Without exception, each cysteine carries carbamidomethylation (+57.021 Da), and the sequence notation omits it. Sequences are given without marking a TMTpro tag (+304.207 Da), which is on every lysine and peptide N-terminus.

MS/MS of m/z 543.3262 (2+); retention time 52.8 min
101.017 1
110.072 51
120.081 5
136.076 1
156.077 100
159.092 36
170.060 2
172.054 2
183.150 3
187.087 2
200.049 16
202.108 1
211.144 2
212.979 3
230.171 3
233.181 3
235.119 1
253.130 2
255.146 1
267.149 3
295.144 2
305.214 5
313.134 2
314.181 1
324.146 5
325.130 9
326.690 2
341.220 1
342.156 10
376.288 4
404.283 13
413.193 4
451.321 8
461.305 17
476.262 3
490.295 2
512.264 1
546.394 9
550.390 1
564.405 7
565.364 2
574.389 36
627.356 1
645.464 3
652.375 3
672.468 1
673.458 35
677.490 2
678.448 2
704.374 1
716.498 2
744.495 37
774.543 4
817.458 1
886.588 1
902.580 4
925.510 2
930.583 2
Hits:
1) VGIVAWH, very high
Modified residues: only the fixed ones
Calculated monoisotopic mass: 1084.6354 Da
Share of listed intensity explained: 77%
Bonds covered: 6 of 6
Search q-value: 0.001
Precursor neutral mass: 1084.638 Da
Specificity: one end was not made by the enzyme
Residues the ladder does not order: none
What each peak is: 156.077: y1 | 342.156: y2 | 413.193: y3 | 512.264: y4 | 404.283: b1 | 461.305: b2 | 574.389: b3 | 673.458: b4 | 744.495: b5 | 930.583: b6 | 324.146: y2-H2O | 376.288: a1 | 546.394: a3 | 645.464: a4 | 716.498: a5 | 902.580: a6 | 341.220: int. GIVA | 110.072: imm H | 159.092: imm W | 305.214: tag ion

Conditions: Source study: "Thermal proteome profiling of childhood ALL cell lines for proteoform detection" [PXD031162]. The sample under study is from Homo sapiens. Experimental condition: material: cells; health: childhood B cell precursor acute lymphoblastic leukemia; extract: soluble protein after heat treatment; fraction: 55. Enzymatic digestion was performed using trypsin. Setup: Q Exactive HF, HCD.